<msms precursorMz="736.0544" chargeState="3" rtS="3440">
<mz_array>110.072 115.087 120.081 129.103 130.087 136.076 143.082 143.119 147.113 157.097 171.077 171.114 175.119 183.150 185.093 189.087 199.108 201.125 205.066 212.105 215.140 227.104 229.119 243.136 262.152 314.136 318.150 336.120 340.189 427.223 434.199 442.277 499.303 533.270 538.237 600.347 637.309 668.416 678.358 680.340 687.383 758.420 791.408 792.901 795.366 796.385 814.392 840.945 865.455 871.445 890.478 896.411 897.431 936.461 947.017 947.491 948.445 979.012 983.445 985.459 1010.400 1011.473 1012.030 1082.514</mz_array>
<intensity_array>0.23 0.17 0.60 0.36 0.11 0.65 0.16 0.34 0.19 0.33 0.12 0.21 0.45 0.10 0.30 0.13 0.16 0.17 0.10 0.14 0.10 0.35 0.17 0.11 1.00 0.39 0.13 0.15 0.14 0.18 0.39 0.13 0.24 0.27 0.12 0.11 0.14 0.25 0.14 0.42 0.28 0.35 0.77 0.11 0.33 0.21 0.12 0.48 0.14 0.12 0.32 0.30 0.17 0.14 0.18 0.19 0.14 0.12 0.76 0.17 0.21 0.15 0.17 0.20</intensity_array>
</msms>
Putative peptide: SPELVVPELEELPEQWRR (0.90)
PTMs: none
Share of listed intensity explained: 23%
Bonds covered: 7 of 17
Residues the ladder does not order: S1-P2, P7-E8, L9-R17
Ions assigned: 175.119 = y1, 678.358 = y10++, 791.408 = y12++, 840.945 = y13++, 890.478 = y14++, 947.017 = y15++, 185.093 = b2, 314.136 = b3, 427.223 = b4, 157.097 = a2, 340.189 = internal PEL
Probably mixed in: GIM[+15.9949]GYVEEDLVSTDFVGDSR/3 at m/z 735.67, with 171.114 = b2, 262.152 = y2, 318.150 = b3, 434.199 = y4, 533.270 = y5, 538.237 = b5, 680.340 = y6, 795.366 = y7, 896.411 = y8, 983.445 = y9, 1082.514 = y10

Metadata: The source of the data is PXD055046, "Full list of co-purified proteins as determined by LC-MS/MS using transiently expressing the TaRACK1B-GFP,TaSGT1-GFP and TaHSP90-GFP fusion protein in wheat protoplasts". The sample is from Triticum aestivum. Protoplasts harvested 16 h after transfection, lysed, immunoprecipitated on beads, glycine elution; SDS lysis, overnight trypsin digestion, C18 desalting; nanoLC (Easy nLC) Q Exactive LC-MS/MS, data-dependent acquisition. Sample details: material: protoplasts; genotype: transient expression of TaSGT1-GFP; treatment: bait TaSGT1-GFP; time: 16 h after transfection; extract: immunoprecipitation eluate. enzyme=trypsin. Fragmentation technique: HCD.